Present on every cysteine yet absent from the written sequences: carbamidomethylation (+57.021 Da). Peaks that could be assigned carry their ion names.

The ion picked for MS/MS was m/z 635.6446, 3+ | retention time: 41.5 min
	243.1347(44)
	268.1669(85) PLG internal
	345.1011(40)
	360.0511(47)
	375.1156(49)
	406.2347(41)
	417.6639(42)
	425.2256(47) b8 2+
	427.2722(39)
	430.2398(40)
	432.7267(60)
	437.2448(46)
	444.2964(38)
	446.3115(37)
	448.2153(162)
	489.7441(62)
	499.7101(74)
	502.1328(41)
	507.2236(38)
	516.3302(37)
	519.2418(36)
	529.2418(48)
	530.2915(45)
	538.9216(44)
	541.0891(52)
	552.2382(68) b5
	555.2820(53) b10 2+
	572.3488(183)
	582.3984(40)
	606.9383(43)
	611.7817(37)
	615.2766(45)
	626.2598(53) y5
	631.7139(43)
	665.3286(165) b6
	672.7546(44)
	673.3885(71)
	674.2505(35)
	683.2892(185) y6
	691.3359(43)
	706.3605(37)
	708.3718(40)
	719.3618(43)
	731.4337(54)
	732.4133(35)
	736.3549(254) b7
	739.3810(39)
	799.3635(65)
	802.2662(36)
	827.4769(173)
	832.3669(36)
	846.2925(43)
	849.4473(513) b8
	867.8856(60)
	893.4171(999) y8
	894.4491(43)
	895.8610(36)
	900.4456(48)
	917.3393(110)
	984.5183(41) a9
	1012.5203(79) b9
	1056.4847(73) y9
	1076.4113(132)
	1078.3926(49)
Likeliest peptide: N[Deamidated]HAIDLALYPLGSCTMK
Reliability: 95%
Modifications: deamidation on N1
Monoisotopic mass: 1903.9172 Da
Mass error: -2.7 ppm
Explained intensity: 48%
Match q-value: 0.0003
From protein: Probable glycine dehydrogenase (decarboxylating) subunit 2 (gcvPB, Q9A354)
Species: Caulobacter vibrioides
Observed mass: 1903.912 Da

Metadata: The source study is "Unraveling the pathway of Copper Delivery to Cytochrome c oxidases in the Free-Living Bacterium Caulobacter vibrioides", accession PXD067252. Taxon: Caulobacter vibrioides NA1000. Enzymatic digestion was performed using trypsin. Spectra were acquired on timsTOF Pro.